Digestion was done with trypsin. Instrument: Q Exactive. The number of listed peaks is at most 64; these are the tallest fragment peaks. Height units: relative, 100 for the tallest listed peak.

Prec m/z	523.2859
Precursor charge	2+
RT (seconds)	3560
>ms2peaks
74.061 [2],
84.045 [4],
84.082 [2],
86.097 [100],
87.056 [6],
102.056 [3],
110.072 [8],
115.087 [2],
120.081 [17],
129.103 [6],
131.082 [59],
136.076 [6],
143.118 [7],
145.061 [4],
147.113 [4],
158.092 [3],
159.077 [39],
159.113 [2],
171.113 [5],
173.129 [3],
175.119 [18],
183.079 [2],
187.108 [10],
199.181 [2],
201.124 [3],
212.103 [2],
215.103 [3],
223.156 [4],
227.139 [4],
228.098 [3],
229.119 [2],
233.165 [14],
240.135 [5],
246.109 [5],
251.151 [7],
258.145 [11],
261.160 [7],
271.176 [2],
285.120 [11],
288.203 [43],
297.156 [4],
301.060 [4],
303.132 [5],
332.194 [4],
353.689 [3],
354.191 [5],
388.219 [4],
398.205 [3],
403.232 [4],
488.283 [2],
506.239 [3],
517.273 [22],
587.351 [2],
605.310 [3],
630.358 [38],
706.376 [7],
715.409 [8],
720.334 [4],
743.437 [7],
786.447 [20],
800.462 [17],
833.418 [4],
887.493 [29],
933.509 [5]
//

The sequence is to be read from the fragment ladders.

The precursor at m/z 523.2859 with charge 2+ has a neutral mass of 1044.557 Da.

y ladder (C-terminus first), start = water + proton (19.018):
y1 175.119: +156.101 = R
y2 288.203: +113.084 = L/I
y3 403.232: +115.029 = D
y4 517.273: +114.041 = N
y5 630.358: +113.085 = L/I
y6 743.437: +113.079 = L/I
y7 800.462: +57.025 = G
y8 887.493: +87.031 = S
Interval from the last y ion to the full peptide (MH+): 158.07 = a gap consistent with A + S, or G + T

b series, reading in from the N-terminus, initial value a proton (1.007):
b2 159.077: +158.070 = a gap consistent with A + S, or G + T
b3 246.109: +87.032 = S
b4 303.132: +57.023 = G

Partial sequence: <158.070>SGLLNDLR. I and L are not distinguished.

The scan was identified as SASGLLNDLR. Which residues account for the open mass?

- SA: calculated 158.069, observed 158.070
The whole peptide comes to 1044.556 Da, against 1044.557 measured.

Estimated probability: 99%
Fragment assignments:
ion	m/z
immonium L/I	86.097
immonium N	87.056
a_2	131.082
GL-CO internal	143.118
SG internal	145.061
y_1-NH3	158.092
b_2	159.077
GL internal	171.113
y_1	175.119
DL-CO internal	201.124
b_3-H2O	228.098
DL internal	229.119
SGL-H2O internal	240.135
b_3	246.109
SGL internal	258.145
y_2-NH3	271.176
b_4-H2O	285.120
y_2	288.203
b_4	303.132
b_5-H2O	398.205
y_3	403.232
y_4	517.273
y_5	630.358
y_6	743.437
y_7	800.462
y_8	887.493
Another precursor seems to contribute: DVLDVAMER (2+, m/z 524.26): b_2 215.103, y_4 506.239, y_5 605.310, y_6 720.334, y_7 833.418